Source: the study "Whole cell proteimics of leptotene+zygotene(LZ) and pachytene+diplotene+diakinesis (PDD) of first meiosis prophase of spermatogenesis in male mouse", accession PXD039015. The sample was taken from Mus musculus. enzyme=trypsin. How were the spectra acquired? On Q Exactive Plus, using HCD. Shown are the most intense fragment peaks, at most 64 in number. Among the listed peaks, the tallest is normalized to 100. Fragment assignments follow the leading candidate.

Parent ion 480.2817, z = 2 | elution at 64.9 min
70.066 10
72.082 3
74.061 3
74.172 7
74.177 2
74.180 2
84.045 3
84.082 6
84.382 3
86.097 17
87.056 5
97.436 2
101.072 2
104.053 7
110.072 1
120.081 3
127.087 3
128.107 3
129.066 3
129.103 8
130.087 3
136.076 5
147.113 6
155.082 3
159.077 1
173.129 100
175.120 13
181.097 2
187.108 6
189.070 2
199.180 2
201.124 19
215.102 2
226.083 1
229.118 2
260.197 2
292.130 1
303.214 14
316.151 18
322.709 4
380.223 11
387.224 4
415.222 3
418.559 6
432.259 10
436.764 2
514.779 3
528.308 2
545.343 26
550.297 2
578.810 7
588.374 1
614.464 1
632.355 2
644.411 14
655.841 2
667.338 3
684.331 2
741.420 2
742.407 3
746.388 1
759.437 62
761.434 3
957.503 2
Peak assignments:
175.120 y1
303.214 y2
432.259 y3
545.343 y4
644.411 y5
322.709 y5^2
759.437 y6
380.223 y6^2
436.764 y7^2
201.124 b2
316.151 b3
415.222 b4
528.308 b5
742.407 y6-NH3
173.129 a2
387.224 a4
187.108 int(DV-CO)
215.102 int(DV)
229.118 int(ID)
72.082 immonium V
84.045 immonium E-H2O
84.082 immonium K-NH3
86.097 immonium L/I
Call: SIDVIEKR
Confidence: 0.99
Modifications: none
Theoretical neutral mass: 958.5447 Da
Bonds covered: 7 of 7
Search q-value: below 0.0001
Taxon: Mus musculus
Measured neutral mass: 958.549 Da
Order not shown by the fragments: none